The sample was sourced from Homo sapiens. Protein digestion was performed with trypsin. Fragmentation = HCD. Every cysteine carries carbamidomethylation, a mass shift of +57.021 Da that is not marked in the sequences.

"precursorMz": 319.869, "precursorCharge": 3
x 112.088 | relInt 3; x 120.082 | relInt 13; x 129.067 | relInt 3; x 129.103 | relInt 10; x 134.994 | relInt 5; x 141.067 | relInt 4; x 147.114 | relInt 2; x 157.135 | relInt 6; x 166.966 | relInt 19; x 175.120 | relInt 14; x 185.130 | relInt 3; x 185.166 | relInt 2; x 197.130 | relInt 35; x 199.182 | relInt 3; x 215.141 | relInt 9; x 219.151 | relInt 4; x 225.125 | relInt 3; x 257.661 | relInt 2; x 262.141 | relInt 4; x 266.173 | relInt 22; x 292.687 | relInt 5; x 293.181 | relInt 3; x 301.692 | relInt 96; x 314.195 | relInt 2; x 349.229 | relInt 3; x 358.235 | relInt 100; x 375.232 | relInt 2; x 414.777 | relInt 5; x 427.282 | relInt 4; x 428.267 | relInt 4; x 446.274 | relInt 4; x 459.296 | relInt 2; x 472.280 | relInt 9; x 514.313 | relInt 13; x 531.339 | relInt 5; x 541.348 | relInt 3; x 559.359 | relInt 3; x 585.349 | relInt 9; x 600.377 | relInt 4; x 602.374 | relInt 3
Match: ELLASLRR (prob. 0.75); else ELIATVRR (prob. 0.25)
Precursor neutral mass: 956.585 Da
What each peak is, taking the likeliest candidate:
  112.088 R-NH3 immonium
  157.135 LA-CO internal
  175.120 y1
  185.130 LA internal
  215.141 a2
  225.125 b2-H2O
  257.661 y4-NH3(2+)
  266.173 y4(2+)
  292.687 y5-H2O(2+)
  293.181 y5-NH3(2+)
  301.692 y5(2+)
  314.195 precursor-NH3(3+)
  349.229 y6-H2O(2+)
  358.235 y6(2+)
  414.777 y7(2+)
  427.282 y3-NH3
  428.267 ASLR internal
  514.313 y4-NH3
  531.339 y4
  585.349 y5-NH3
  602.374 y5